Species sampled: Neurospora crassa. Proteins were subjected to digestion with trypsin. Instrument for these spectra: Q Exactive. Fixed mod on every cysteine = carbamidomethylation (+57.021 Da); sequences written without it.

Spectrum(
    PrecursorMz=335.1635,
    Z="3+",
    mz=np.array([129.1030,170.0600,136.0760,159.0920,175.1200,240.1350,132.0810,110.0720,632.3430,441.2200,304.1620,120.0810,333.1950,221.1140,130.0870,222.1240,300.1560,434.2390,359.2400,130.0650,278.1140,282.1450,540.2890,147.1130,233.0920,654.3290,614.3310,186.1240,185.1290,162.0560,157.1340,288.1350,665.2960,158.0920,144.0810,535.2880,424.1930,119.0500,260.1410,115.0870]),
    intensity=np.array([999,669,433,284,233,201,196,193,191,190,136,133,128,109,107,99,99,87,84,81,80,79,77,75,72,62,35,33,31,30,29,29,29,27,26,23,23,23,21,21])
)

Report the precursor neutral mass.
Applying (m/z − 1.00728) × 3 yields 1002.469 Da.

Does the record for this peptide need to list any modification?
No, none.

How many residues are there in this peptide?
A total of 7 residues.

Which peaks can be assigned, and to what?
175.12,y1 +R
304.16,y2 +E
441.22,y3 +H
221.11,y3++
540.29,y4 +V
654.33,y5 +N
158.09,y1-NH3
424.19,y3-NH3
110.07,Imm-H
136.08,Imm-Y
159.09,Imm-W

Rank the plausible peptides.
1. WYNVHER | 0.99